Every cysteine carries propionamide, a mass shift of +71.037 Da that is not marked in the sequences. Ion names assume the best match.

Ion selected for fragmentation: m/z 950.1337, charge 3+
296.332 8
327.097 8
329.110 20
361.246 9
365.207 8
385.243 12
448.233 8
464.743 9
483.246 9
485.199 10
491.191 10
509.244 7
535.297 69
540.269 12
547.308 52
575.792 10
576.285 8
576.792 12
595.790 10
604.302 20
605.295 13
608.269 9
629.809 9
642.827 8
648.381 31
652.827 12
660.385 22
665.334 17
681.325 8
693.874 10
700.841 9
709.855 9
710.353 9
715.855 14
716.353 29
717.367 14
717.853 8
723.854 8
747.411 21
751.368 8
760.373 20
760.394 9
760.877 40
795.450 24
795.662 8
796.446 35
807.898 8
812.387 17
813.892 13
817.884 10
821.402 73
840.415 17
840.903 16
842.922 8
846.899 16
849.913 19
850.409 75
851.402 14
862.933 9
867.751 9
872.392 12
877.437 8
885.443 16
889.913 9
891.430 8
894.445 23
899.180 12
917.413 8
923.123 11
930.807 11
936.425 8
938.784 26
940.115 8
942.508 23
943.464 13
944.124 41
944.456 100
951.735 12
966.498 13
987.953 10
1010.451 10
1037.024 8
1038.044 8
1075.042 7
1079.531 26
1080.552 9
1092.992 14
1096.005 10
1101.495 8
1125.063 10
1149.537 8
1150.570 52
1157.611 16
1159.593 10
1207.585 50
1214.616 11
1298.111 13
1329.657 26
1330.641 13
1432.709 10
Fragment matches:
  361.246 y3
  535.297 y4
  648.381 y5
  795.450 y6
  942.508 y7
  1157.611 y9
  1214.616 y10
  1329.657 y11
  665.334 y11^2+
  715.855 y12^2+
  821.402 y14^2+
  849.913 y15^2+
  885.443 y16^2+
  448.233 b5
  547.308 b6
  660.385 b7
  747.411 b8
  894.445 b9
  483.246 b10^2+
  1079.531 b11
  540.269 b11^2+
  1150.570 b12
  575.792 b12^2+
  1207.585 b13
  604.302 b13^2+
  652.827 b14^2+
  709.855 b15^2+
  760.373 b16^2+
  817.884 b17^2+
  889.913 b19^2+
  812.387 y14-H2O^2+
  840.903 y15-H2O^2+
  1298.111 y25-NH3^2+
  365.207 b8-H2O^2+
  595.790 b13-NH3^2+
  700.841 b15-H2O^2+
  751.368 b16-H2O^2+
  944.124 parent-H2O^3+
  944.456 parent-NH3^3+
  485.199 internal-PNTN[+0.9840]G
  710.353 b15^2+ isotope
Candidate sequences:
1) HVGPGVLSM[+15.9949]ANAGPNTN[+0.9840]GSQFFICTIK (secure, 99%)
Molecular formula: C124H194N34O39S2 | Cleavages seen: 20 of 26 | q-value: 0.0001 | Precursor neutral mass: 2847.379 Da | Stretches of unproven order: H1-G5, T25-K27

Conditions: The sample was obtained from Homo sapiens. Sample conditions: material: cerebral cortex; clinical group: chronic traumatic encephalopathy; extract: sarkosyl-insoluble fraction. Digest: trypsin. What were the spectra measured on? timsTOF Pro.